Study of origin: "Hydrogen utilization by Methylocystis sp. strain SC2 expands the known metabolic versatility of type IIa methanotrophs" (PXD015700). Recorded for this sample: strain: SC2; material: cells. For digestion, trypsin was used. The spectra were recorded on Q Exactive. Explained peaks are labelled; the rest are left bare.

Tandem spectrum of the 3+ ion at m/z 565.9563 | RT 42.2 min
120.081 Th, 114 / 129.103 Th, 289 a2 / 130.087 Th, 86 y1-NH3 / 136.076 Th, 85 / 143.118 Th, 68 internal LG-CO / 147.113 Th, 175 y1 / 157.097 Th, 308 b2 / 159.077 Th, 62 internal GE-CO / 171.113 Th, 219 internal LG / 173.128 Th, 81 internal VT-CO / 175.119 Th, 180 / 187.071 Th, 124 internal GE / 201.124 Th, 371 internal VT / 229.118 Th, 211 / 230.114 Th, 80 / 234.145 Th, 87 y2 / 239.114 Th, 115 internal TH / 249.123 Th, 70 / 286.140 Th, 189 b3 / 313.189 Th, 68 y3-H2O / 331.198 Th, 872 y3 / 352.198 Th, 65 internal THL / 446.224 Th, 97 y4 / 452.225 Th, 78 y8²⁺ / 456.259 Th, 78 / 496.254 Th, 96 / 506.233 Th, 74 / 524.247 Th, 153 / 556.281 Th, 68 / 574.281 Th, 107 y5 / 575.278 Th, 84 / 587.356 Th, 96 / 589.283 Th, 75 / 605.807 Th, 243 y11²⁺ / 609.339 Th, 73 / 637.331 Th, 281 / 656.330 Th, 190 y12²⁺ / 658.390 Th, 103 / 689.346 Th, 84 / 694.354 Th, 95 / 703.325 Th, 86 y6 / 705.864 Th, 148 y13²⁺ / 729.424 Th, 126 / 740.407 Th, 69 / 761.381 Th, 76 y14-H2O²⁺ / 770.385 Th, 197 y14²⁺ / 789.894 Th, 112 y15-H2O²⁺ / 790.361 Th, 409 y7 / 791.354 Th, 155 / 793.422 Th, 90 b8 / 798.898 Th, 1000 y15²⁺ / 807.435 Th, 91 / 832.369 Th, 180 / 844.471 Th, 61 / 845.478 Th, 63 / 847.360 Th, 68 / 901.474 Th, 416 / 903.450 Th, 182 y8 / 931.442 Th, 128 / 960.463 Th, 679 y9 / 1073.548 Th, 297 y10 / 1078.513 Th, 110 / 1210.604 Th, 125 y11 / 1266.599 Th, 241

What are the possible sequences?
1) VGEVTHLGISEQDPSK (very strong)
Likely also present: VEGDAAALVER, 2+, precursor 565.30. Ions: y1 175.12, b2 229.12, y5 587.36, y6 658.39, y7 729.42, y9 901.47